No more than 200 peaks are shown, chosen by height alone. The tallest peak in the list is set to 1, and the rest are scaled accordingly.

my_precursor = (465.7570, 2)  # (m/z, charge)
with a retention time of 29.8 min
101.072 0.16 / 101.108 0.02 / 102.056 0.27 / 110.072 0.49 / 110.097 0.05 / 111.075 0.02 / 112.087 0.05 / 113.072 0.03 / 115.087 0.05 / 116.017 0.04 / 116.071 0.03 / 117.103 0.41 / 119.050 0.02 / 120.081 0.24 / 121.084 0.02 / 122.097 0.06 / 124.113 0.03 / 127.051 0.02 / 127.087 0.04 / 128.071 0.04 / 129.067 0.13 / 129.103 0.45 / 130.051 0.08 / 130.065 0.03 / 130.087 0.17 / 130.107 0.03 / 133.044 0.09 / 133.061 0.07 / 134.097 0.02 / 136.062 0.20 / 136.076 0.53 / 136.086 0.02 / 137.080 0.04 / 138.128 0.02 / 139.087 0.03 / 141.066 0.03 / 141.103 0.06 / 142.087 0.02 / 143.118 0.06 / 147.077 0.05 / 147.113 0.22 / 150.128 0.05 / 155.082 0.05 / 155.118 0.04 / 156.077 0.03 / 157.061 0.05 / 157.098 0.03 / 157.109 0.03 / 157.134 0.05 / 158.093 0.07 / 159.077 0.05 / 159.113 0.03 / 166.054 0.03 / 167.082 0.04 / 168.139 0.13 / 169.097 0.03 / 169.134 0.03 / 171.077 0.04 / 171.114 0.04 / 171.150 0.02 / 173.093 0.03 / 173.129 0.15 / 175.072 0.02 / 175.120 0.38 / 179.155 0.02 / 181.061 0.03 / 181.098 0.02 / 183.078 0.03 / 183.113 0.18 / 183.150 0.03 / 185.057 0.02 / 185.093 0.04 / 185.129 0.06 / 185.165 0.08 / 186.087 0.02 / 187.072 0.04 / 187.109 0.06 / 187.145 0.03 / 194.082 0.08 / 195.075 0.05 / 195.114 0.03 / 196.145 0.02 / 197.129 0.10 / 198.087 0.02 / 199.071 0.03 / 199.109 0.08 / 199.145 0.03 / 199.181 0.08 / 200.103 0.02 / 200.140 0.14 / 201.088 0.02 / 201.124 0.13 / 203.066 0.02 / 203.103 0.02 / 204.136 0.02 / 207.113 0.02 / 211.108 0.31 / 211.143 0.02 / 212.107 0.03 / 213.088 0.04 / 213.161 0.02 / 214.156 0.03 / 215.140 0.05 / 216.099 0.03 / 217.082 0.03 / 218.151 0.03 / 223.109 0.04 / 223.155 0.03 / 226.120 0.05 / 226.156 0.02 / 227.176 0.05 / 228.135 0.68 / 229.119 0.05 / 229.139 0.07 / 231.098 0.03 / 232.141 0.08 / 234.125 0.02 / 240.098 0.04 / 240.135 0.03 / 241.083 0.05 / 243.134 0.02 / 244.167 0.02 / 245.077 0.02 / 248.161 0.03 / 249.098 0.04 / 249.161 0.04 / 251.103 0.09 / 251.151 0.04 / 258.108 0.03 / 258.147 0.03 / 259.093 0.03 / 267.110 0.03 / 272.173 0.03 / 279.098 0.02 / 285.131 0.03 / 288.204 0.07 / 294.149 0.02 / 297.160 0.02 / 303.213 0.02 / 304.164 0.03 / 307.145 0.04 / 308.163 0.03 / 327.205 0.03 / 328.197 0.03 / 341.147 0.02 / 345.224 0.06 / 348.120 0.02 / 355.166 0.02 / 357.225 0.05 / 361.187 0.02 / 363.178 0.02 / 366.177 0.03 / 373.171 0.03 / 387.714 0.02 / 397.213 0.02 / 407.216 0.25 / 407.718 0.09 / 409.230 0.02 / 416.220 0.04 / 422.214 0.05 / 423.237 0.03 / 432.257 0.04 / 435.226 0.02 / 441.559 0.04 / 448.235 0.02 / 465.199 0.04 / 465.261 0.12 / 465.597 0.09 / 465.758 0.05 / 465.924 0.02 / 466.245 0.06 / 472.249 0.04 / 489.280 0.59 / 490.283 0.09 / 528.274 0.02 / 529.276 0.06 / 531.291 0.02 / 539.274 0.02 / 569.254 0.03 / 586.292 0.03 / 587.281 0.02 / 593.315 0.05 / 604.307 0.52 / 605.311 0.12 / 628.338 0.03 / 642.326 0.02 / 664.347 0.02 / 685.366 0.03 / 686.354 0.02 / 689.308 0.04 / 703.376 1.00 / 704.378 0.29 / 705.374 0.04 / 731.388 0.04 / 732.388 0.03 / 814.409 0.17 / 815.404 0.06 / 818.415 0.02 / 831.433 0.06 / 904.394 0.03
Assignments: 175.120 is y(1) | 232.141 is y(2) | 345.224 is y(3) | 432.257 is y(4) | 489.280 is y(5) | 604.307 is y(6) | 703.376 is y(7) | 831.433 is y(8) | 416.220 is y(8)²⁺ | 228.135 is b(2) | 327.205 is b(3) | 157.109 is y(1)-H2O | 158.093 is y(1)-NH3 | 328.197 is y(3)-NH3 | 472.249 is y(5)-NH3 | 587.281 is y(6)-NH3 | 685.366 is y(7)-H2O | 686.354 is y(7)-NH3 | 814.409 is y(8)-NH3 | 407.216 is y(8)-H2O²⁺ | 211.108 is b(2)-NH3 | 569.254 is b(6)-NH3 | 200.140 is a(2) | 465.758 is precursor²⁺ | 240.135 is internal GSI-H2O | 258.147 is internal GSI | 373.171 is internal DGSI | 101.072 is imm(Q) | 112.087 is imm(R-NH3) | 229.139 is b(2) isotope | 407.718 is y(8)-H2O²⁺ isotope | 490.283 is y(5) isotope | 605.311 is y(6) isotope | 704.378 is y(7) isotope
Ranked matches:
#1 VQVDGSIGR, very strong, 99%
Chemical formula: C38H67N13O14
Error: +6.9 ppm
Bond coverage: 8 of 8
Protein: Adenylate cyclase type 9 (ADCY9, O60503)
Location: 1264-1272
Order not shown by the fragments: none

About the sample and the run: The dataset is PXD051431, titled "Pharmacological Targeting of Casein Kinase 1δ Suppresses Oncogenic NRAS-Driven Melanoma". This one is from Homo sapiens. The sample: strain: SK-MEL-103; material: cells; treatment: bait: FLAG-S-NRAS Q61R; extract: tandem affinity purification (anti-FLAG then S-protein). Proteolytic enzyme: trypsin. Spectra were recorded on Q Exactive using HCD fragmentation.